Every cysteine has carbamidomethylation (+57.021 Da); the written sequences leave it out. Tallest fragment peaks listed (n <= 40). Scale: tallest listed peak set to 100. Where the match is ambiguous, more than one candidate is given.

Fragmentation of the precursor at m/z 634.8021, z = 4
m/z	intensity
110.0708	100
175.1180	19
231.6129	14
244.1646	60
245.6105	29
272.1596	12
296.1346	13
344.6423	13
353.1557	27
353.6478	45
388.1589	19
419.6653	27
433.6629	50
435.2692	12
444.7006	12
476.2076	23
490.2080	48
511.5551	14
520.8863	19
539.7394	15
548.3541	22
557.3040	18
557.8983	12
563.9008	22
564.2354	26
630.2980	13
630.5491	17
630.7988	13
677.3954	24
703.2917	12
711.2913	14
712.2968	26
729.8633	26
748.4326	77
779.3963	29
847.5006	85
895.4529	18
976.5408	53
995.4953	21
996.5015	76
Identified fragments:
  110.0708 imm H
  847.5006 y7
  748.4326 y6
  976.5408 y8
  433.6629 b8++
  353.6478 b7++
  779.3963 y13++
  245.6105 b5++
  353.1557 b4
  729.8633 y12++
  564.2354 b15+++ M+1
  712.2968 b13++
  677.3954 y5
  563.9008 b15+++
  548.3541 y4
  520.8863 b14+++
  175.1180 y1
  557.3040 y9++
  630.5491 precursor-NH3++++
  539.7394 b10++
  344.6423 b7-H2O++
  296.1346 b6++
  630.7988 precursor-NH3++++ M+1
  630.2980 precursor-H2O++++
  703.2917 b13-H2O++
  435.2692 y3
Top candidate: HGSAHTDCIVTEDHEVAELFLR
Match confidence: firm, 99%
Molecular formula: C108H166N32O37S
Error: -0.8 ppm
Explained intensity: 69%
Backbone bonds with an ion: 15 of 21
Precursor neutral mass: 2535.179 Da
Order not shown by the fragments: H1-A4, T11-D13, F20-L21

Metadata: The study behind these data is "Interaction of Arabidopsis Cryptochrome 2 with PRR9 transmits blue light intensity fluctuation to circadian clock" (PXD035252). Species: Arabidopsis thaliana. Experimental condition: genotype: PRR9:PRR9-GFP transgenic; material: seedlings; treatment: blue light 40 µmol m-2 s-1; time: 5 h blue light from ZT0 (ZT5); medium: MS medium with 3% sucrose; extract: GFP-Trap immunoprecipitation of PRR9-GFP, on-bead trypsin digest. Enzyme used for proteolysis: trypsin. The spectra come from Orbitrap Fusion Lumos, and fragmentation was by HCD.